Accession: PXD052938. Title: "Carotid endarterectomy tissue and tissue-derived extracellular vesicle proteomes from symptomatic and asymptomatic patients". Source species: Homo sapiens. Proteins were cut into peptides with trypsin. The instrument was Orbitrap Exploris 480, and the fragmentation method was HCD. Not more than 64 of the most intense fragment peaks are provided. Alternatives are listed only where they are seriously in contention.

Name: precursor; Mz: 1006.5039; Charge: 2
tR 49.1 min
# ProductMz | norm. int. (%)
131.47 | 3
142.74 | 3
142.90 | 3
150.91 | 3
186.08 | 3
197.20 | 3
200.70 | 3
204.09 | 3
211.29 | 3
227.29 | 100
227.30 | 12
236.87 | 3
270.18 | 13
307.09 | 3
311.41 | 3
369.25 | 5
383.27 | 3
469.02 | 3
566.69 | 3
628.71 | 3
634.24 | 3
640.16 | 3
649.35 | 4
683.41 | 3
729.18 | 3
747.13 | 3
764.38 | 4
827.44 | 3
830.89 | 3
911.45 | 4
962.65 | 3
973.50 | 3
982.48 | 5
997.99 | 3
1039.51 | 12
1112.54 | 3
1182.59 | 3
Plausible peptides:
1. VAVVLM[Oxidation]DTQGAFDSQSTVK, probability 0.90
Mods: oxidation on M6; Molecular formula: C86H142N22O31S; Calculated mass: 2010.9932 Da; Error: +0.0 ppm; Matched intensity: 25%; Bonds covered: 7 of 18; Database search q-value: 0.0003; Protein: Atlastin-3 (ATL3, Q6DD88); Protein positions: 136-154; Taxon: Homo sapiens
Annotation:
mz,ion
270.18,b3
1039.51,y10
369.25,b4
982.48,y9
764.38,y7
649.35,y6
911.45,y8
997.99,precursor-NH3^2
827.44,b8-H2O
383.27,internal AVVL
973.50,b9